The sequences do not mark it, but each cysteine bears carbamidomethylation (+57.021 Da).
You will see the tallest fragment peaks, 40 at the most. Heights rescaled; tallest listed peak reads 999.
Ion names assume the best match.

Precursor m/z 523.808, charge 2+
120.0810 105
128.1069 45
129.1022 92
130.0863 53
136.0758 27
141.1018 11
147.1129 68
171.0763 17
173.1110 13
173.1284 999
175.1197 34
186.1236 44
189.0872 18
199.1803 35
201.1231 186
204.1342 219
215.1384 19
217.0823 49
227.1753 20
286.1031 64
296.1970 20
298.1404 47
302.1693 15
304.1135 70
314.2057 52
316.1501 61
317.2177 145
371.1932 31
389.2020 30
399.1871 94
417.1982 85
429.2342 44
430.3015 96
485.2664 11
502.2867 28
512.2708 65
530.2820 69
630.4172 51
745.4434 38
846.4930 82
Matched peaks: y1-H2O = 129.1022 | y1-NH3 = 130.0863 | y1 = 147.1129 | a2 = 173.1284 | y2-H2O = 186.1236 | int TD-CO = 189.0872 | int IL-CO = 199.1803 | b2 = 201.1231 | y2 = 204.1342 | int LT = 215.1384 | int TD = 217.0823 | int IL = 227.1753 | int TDS-H2O = 286.1031 | int SIL-H2O = 296.1970 | int DSI-H2O = 298.1404 | b3 = 302.1693 | int TDS = 304.1135 | int SIL = 314.2057 | int DSI = 316.1501 | y3 = 317.2177 | a4 = 389.2020 | b4-H2O = 399.1871 | b4 = 417.1982 | int DSIL = 429.2342 | y4 = 430.3015 | y6 = 630.4172 | y7 = 745.4434 | y8 = 846.4930
Putative IDs:
1. SLTDSILIGK [0.99]
Formula: C46H83N11O16
Bond coverage: 7 of 9
From protein: Small ribosomal subunit protein uS2c (rps2, A0T0E0)
Protein's organism: Phaeodactylum tricornutum
Precursor neutral mass: 1045.601 Da

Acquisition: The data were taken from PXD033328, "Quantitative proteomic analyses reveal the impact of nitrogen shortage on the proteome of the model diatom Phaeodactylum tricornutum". The biological source of the sample is Phaeodactylum tricornutum. The sample: strain: Pt1 CCMP2561; material: cells; time: 7 days. Digested with trypsin. Instrument and fragmentation method: Q Exactive HF, HCD.